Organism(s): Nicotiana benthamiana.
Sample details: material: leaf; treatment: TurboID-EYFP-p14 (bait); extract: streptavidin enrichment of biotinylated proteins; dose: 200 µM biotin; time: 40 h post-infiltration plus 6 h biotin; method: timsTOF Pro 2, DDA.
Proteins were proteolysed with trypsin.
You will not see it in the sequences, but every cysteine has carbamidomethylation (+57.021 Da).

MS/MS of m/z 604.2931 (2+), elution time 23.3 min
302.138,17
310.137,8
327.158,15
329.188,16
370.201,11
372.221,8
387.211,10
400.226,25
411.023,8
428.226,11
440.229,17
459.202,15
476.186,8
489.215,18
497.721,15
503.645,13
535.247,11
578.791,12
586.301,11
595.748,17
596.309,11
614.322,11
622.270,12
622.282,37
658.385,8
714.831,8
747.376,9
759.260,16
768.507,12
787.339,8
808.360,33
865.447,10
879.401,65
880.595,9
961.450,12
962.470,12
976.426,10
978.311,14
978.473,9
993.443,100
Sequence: TLNAWSMADAK
Est. probability: 99%
Calculated mass: 1206.5703 Da
Precursor mass error: +1.1 ppm
Bond coverage: 5 of 10
Neutral mass: 1206.572 Da
Cleavage: one end was not made by the enzyme
Order not shown by the fragments: T1-L2, M7-K11
Annotation:
302.138,17 = n/a
310.137,8 = n/a
327.158,15 = n/a
329.188,16 = b3
370.201,11 = n/a
372.221,8 = a4
387.211,10 = n/a
400.226,25 = b4
411.023,8 = n/a
428.226,11 = n/a
440.229,17 = n/a
459.202,15 = n/a
476.186,8 = n/a
489.215,18 = n/a
497.721,15 = n/a
503.645,13 = n/a
535.247,11 = y5
578.791,12 = n/a
586.301,11 = b5
595.748,17 = n/a
596.309,11 = n/a
614.322,11 = n/a
622.270,12 = n/a
622.282,37 = y6
658.385,8 = n/a
714.831,8 = n/a
747.376,9 = n/a
759.260,16 = n/a
768.507,12 = n/a
787.339,8 = b7-NH3
808.360,33 = y7
865.447,10 = n/a
879.401,65 = y8
880.595,9 = n/a
961.450,12 = n/a
962.470,12 = n/a
976.426,10 = y9-NH3
978.311,14 = n/a
978.473,9 = n/a
993.443,100 = y9